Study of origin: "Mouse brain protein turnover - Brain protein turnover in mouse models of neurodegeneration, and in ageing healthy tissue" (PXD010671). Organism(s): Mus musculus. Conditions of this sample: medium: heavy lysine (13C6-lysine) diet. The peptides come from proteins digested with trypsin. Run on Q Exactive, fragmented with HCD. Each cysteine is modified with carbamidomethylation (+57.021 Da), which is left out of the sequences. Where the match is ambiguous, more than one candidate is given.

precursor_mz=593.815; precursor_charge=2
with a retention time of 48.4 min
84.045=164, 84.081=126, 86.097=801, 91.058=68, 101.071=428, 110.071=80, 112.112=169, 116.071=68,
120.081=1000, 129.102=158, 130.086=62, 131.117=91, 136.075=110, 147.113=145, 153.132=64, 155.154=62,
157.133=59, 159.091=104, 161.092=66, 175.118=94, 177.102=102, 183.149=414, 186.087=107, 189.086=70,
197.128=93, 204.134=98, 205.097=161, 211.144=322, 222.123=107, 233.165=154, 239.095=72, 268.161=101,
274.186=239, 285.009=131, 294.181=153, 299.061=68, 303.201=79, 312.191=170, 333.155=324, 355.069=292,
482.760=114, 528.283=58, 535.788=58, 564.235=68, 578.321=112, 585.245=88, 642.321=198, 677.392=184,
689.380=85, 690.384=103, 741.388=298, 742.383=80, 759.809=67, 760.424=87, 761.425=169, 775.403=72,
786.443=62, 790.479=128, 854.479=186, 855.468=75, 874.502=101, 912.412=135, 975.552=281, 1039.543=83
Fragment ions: 153.132 = y1 +K(+6) | 268.161 = y2 +D | 528.283 = y4 +M(ox)L | 642.321 = y5 +N | 741.388 = y6 +V | 854.479 = y7 +I | 1039.543 = y9 +GQ | 205.097 = b2 +FG | 333.155 = b3 +Q | 578.321 = y5-64 | 677.392 = y6-64 | 790.479 = y7-64 | 482.760 = y8-18(2+) | 975.552 = y9-64 | 742.383 = b7-64 | 855.468 = b8-64 | 177.102 = a2 | 84.045 = immonium Q-17 | 86.097 = immonium L/I | 101.071 = immonium Q | 120.081 = immonium F
Best match: FGQIVNM(ox)LDK(+6)
Chance of being right: 99%
Alternatives: n/a
Modifications: oxidation on M7 and a heavy SILAC label on K10
Formula: C46[13C]6H85N13O16S
Theoretical neutral mass: 1185.6159 Da
Matched intensity: 49%
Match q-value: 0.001
Protein: Ephrin type-A receptor 4 (Epha4, Q03137)
Protein positions: 871-880
Protein's organism: Mus musculus
Precursor neutral mass: 1185.615 Da